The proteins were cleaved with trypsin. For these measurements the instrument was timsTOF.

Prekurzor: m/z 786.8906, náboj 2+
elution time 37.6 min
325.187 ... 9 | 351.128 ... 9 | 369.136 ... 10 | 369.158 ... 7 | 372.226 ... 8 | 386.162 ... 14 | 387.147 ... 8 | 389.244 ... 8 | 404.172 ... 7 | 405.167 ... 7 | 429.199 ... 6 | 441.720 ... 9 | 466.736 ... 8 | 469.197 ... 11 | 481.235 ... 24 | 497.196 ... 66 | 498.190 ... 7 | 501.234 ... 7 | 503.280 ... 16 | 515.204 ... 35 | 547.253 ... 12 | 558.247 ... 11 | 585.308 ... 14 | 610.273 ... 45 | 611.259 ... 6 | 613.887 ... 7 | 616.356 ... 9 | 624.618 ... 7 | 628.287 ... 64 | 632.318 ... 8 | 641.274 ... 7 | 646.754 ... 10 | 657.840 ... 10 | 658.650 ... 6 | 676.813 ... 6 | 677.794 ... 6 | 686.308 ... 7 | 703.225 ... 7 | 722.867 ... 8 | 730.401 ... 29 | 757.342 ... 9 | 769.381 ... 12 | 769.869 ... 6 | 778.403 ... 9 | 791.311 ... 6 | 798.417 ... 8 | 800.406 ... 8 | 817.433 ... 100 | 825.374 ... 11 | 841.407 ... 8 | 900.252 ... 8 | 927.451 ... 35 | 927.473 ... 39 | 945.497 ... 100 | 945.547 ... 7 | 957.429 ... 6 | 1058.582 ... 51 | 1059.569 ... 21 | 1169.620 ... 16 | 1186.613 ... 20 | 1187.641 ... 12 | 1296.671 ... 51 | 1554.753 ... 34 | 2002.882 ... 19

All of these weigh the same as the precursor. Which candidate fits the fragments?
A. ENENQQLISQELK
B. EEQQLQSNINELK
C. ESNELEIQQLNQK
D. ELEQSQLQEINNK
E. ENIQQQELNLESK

Choice B (EEQQLQSNINELK).

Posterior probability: 99%
Ion assignments: 369.136 b3-H2O | 386.162 internal-EQQ | 387.147 b3 | 389.244 y3 | 497.196 b4-H2O | 498.190 b4-NH3 | 503.280 y4 | 515.204 b4 | 585.308 y10-NH3++ | 610.273 b5-H2O | 611.259 b5-NH3 | 616.356 y5 | 628.287 b5 | 657.840 y11++ | 730.401 y6 | 800.406 y7-NH3 | 817.433 y7 | 825.374 b7-H2O | 927.473 y8-H2O | 945.497 y8 | 957.429 b8 | 1058.582 y9 | 1169.620 y10-NH3 | 1186.613 y10 | 1296.671 y11-H2O